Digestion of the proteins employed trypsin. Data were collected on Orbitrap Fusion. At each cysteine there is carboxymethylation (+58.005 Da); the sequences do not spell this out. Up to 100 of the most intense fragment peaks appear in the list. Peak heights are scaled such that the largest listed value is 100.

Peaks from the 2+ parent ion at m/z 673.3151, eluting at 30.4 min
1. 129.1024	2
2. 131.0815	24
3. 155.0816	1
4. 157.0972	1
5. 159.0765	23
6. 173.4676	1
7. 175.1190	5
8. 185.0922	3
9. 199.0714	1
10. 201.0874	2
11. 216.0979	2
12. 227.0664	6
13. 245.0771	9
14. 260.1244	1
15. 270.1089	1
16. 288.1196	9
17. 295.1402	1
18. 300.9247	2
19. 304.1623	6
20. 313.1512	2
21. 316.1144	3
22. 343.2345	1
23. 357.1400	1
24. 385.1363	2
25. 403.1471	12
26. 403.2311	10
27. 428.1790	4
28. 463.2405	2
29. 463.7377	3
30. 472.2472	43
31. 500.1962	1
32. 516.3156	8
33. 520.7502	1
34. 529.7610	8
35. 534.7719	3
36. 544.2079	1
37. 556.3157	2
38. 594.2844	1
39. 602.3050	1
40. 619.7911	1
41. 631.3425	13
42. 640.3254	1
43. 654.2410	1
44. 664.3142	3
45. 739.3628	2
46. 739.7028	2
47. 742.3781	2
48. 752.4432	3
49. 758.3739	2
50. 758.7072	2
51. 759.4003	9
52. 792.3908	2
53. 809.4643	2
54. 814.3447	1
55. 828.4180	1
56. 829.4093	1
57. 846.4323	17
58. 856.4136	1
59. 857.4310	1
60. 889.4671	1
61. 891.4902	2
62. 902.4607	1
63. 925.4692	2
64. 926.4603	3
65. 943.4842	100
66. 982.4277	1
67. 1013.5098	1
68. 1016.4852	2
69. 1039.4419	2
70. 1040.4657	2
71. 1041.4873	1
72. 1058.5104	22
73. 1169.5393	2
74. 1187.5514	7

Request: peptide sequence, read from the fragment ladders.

Precursor m/z 673.3151 at 2+ works out to 1344.616 Da neutral mass.

With water plus a proton (19.018) as the starting point, the y ladder from the C-terminus reads:
y1 175.1190: +156.1012 = R
y2 304.1623: +129.0433 = E
y3 403.2311: +99.0688 = V
y4 516.3156: +113.0845 = L/I
y5 631.3425: +115.0269 = D
y6 759.4003: +128.0578 = Q
y7 846.4323: +87.0320 = S
y8 943.4842: +97.0519 = P
y9 1058.5104: +115.0262 = D
y10 1187.5514: +129.0410 = E
MH+ exceeds the last y ion by 158.07, corresponding to a gap consistent with A + S, or G + T

The b series is read from the N-terminus and starts from a proton (1.007):
b2 159.0765: +158.0692 = a gap consistent with A + S, or G + T
b3 288.1196: +129.0431 = E
b4 403.1471: +115.0275 = D
b5 500.1962: +97.0491 = P

Sequence with mass gaps: (158.0692 Da)EDPSQDLVER. Read L as L or I.

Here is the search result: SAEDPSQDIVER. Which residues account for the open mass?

SA accounts for the 158.0692 gap (calc. 158.069).
Total: 1344.616 Da calculated, 1344.616 Da from the precursor.

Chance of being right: 0.99
Assigned peaks:
y1+: 175.12
y2+: 304.16
y3+: 403.23
y4+: 516.32
y5+: 631.34
y6+: 759.40
y7+: 846.43
y8+: 943.48
y8++: 472.25
y9+: 1058.51
y9++: 529.76
y10+: 1187.55
y10++: 594.28
b2+: 159.08
b3+: 288.12
b4+: 403.15
b5+: 500.20
y6-NH3+: 742.38
y7-H2O+: 828.42
y7-NH3+: 829.41
y8-H2O+: 925.47
y8-NH3+: 926.46
y8-H2O++: 463.24
y8-NH3++: 463.74
y9-NH3+: 1041.49
y9-H2O++: 520.75
y10-H2O+: 1169.54
b3-H2O+: 270.11
b4-H2O+: 385.14
a2+: 131.08
a3+: 260.12
precursor-H2O++: 664.31
internal PS-CO: 157.10
internal PS: 185.09
internal AE: 201.09
internal SQ: 216.10
internal ED-H2O: 227.07
internal ED: 245.08
internal PSQ-H2O: 295.14
internal PSQ: 313.15
internal AED: 316.11
internal DPSQ: 428.18